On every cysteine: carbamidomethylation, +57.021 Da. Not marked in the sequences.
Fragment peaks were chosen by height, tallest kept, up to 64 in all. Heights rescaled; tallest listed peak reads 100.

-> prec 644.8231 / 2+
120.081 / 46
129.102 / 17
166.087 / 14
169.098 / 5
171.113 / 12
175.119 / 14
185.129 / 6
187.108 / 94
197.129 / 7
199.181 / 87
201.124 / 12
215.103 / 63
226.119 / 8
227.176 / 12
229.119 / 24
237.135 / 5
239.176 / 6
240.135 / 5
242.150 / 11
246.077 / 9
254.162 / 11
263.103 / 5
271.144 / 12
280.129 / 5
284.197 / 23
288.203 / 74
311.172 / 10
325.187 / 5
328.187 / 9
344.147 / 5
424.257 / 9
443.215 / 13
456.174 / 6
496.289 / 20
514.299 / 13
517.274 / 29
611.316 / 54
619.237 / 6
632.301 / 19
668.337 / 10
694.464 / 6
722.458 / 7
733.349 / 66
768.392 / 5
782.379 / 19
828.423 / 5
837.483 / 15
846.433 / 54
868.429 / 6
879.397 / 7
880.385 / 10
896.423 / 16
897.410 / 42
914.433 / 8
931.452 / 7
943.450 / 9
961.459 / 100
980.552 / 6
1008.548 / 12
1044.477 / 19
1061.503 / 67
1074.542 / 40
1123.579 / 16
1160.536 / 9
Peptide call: DVIDLTDNDIR
ID confidence: 99%
Modifications: none
Chemical formula: C53H89N15O22
Error: +0.8 ppm
Cleavages seen: 8 of 10
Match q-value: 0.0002
Source protein: Probable U2 small nuclear ribonucleoprotein A' (mog-2, Q9BLB6)
Location: 45-55
Neutral mass: 1287.632 Da
Peptide ends: one end was not made by the enzyme
Residues the ladder does not order: D1-V2, N8-D9
Explained peaks:
120.081 / 46 (?)
129.102 / 17 (?)
166.087 / 14 (?)
169.098 / 5 (?)
171.113 / 12 (?)
175.119 / 14 (y1)
185.129 / 6 (?)
187.108 / 94 (a2)
197.129 / 7 (?)
199.181 / 87 (?)
201.124 / 12 (internal ID-CO)
215.103 / 63 (b2)
226.119 / 8 (?)
227.176 / 12 (?)
229.119 / 24 (internal ID)
237.135 / 5 (?)
239.176 / 6 (?)
240.135 / 5 (?)
242.150 / 11 (?)
246.077 / 9 (?)
254.162 / 11 (?)
263.103 / 5 (?)
271.144 / 12 (?)
280.129 / 5 (?)
284.197 / 23 (?)
288.203 / 74 (y2)
311.172 / 10 (?)
325.187 / 5 (?)
328.187 / 9 (b3)
344.147 / 5 (?)
424.257 / 9 (?)
443.215 / 13 (b4)
456.174 / 6 (?)
496.289 / 20 (?)
514.299 / 13 (?)
517.274 / 29 (y4)
611.316 / 54 (?)
619.237 / 6 (?)
632.301 / 19 (y5)
668.337 / 10 (?)
694.464 / 6 (?)
722.458 / 7 (?)
733.349 / 66 (y6)
768.392 / 5 (?)
782.379 / 19 (?)
828.423 / 5 (y7-H2O)
837.483 / 15 (?)
846.433 / 54 (y7)
868.429 / 6 (?)
879.397 / 7 (?)
880.385 / 10 (?)
896.423 / 16 (?)
897.410 / 42 (?)
914.433 / 8 (?)
931.452 / 7 (?)
943.450 / 9 (y8-H2O)
961.459 / 100 (y8)
980.552 / 6 (?)
1008.548 / 12 (?)
1044.477 / 19 (?)
1061.503 / 67 (?)
1074.542 / 40 (y9)
1123.579 / 16 (?)
1160.536 / 9 (?)

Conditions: The analysed material came from Caenorhabditis elegans. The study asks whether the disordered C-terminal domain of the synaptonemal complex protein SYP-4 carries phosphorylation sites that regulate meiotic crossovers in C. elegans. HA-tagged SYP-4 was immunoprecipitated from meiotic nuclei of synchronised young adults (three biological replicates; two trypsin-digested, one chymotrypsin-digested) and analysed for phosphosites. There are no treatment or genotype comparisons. Sample details: strain: syp-4::ha(ie29); gfp::cosa-1(meIs8); genotype: HA-tagged SYP-4, GFP-tagged COSA-1; material: meiotic nuclei from germline; time: young adult (48 hours after L1); medium: peptone-enriched nematode growth medium with E. coli OP50; treatment: bait: anti-HA antibody (SYP-4::HA); extract: anti-HA immunoprecipitation, in-gel digestion. Digestion was done with chymotrypsin.